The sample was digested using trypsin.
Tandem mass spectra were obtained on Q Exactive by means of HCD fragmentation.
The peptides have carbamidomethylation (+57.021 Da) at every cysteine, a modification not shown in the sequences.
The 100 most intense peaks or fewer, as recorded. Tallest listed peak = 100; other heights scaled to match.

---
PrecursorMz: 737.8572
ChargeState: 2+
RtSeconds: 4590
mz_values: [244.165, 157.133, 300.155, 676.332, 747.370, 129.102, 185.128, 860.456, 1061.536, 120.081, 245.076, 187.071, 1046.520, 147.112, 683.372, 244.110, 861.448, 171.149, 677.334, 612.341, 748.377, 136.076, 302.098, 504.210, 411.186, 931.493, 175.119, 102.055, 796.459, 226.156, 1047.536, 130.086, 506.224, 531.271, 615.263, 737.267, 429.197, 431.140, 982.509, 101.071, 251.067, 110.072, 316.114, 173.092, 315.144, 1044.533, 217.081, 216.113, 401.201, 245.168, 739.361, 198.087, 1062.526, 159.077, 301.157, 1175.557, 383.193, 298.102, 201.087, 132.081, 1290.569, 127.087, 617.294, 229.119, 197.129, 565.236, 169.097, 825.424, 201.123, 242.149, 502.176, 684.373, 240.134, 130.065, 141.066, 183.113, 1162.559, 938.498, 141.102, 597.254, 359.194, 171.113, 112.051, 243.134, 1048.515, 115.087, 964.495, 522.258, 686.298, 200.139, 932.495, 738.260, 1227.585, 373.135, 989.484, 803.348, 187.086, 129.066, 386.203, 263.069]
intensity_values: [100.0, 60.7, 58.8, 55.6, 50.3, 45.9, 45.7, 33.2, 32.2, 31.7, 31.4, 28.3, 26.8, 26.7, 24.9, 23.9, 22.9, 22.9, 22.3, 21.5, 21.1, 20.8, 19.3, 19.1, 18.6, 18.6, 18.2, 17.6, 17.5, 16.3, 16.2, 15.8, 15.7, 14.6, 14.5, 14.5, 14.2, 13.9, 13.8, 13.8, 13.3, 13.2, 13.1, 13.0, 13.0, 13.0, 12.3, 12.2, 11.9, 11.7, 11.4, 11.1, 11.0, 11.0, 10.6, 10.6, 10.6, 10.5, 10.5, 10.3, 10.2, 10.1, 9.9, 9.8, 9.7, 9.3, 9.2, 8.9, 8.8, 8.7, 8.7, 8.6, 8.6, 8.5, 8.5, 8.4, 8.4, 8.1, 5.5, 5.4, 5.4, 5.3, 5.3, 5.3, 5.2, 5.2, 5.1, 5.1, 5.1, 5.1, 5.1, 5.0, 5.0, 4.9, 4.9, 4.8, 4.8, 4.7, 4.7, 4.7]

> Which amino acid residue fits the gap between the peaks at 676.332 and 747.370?
Subtraction gives 71.038, which matches the residue mass of alanine (A) (71.037).

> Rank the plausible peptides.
{"LADEGELAGLM(ox)DPK": 0.99}

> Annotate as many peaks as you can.
imm. E at 102.055, y1-H2O at 129.102, y1-NH3 at 130.086, y1 at 147.112, a2 at 157.133, b2 at 185.128, y2-H2O at 226.156, int LAG at 242.149, y2 at 244.165, y2 13C at 245.168, int ADE-H2O at 298.102, b3 at 300.155, b3 13C at 301.157, int DEG at 302.098, int ADE at 316.114, y3 at 359.194, int ADEG at 373.135, a4 at 401.201, b4-H2O at 411.186, b4 at 429.197, int DEGE at 431.140, y4 at 506.224, b6-H2O at 597.254, b6 at 615.263, y6 at 676.332, y6 13C at 677.334, y7-CH4SO at 683.372, y7-CH4SO 13C at 684.373, y7 at 747.370, y7 13C at 748.377, y8-CH4SO at 796.459, y8 at 860.456, y10 at 1046.520, y11 at 1175.557

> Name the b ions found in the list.
b2, b3, b4 and b6.

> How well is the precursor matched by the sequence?
The theoretical m/z is 737.8583, which gives an error of -1.5 ppm.

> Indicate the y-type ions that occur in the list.
y1, y2, y3, y4, y6, y7, y8, y10 and y11.